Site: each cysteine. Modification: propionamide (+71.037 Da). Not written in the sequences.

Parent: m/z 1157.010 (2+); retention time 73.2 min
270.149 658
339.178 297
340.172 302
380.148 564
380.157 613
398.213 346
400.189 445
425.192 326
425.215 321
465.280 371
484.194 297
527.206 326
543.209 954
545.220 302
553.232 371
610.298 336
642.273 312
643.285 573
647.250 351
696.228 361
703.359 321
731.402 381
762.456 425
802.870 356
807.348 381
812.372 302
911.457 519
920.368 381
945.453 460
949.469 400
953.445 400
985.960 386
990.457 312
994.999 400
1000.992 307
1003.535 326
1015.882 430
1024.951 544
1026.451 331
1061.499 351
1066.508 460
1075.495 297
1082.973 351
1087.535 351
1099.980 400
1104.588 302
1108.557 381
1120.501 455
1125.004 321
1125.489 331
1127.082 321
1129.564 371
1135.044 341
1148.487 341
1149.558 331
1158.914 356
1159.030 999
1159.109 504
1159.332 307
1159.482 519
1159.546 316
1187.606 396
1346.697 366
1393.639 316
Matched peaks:
ion	m/z
y4	543.21
y3	380.15
b17++	1024.95
y18++	1099.98
y7	920.37
p-NH3++	1148.49
p-CH4SO++	1125.00
b12	1393.64
y5	642.27
b3-H2O	339.18
Matches:
1) NNKPLYSFEDNADYVYDVM[Oxidation], probability 0.65
2) none of these, probability 0.35

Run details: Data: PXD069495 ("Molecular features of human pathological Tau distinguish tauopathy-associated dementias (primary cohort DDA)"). The sample is from Homo sapiens. Proteins were proteolysed with trypsin. Spectrometer: timsTOF Pro.